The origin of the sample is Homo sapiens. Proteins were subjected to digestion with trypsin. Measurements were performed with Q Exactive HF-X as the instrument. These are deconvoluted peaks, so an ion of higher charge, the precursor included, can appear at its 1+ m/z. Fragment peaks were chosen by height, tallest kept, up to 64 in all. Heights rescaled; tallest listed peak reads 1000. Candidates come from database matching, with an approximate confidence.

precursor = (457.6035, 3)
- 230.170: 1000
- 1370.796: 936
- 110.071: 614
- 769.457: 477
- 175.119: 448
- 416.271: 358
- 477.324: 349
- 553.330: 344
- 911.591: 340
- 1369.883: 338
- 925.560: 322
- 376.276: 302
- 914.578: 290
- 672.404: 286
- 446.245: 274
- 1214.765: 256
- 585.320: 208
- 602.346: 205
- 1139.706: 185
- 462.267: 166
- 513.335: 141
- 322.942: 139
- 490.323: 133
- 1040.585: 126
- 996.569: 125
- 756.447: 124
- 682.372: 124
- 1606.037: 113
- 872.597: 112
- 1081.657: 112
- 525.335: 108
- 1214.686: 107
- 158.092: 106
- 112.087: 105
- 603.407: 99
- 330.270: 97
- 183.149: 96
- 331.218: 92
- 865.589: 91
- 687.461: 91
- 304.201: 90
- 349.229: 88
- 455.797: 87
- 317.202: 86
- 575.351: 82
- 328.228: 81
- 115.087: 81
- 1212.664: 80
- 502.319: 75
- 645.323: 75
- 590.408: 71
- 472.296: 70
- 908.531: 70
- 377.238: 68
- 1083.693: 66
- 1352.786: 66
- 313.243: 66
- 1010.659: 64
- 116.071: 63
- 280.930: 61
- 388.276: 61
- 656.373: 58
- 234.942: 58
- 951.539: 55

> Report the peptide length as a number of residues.
It has 10 residues.

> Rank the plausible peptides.
[+229.1629]-TN[+0.9840]RPPLSLSR
Estimated probability: 0.99

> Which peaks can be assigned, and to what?
175.119: y1 | 462.267: y4 | 575.351: y5 | 672.404: y6 | 769.457: y7 | 925.560: y8 | 1040.585: y9 | 331.218: b1 | 446.245: b2 | 602.346: b3 | 996.569: b7 | 158.092: y1-17 | 908.531: y8-17 | 585.320: b3-17 | 682.372: b4-17 | 1370.796: prec | 112.087: Imm-R-17 | 230.170: cleaved tag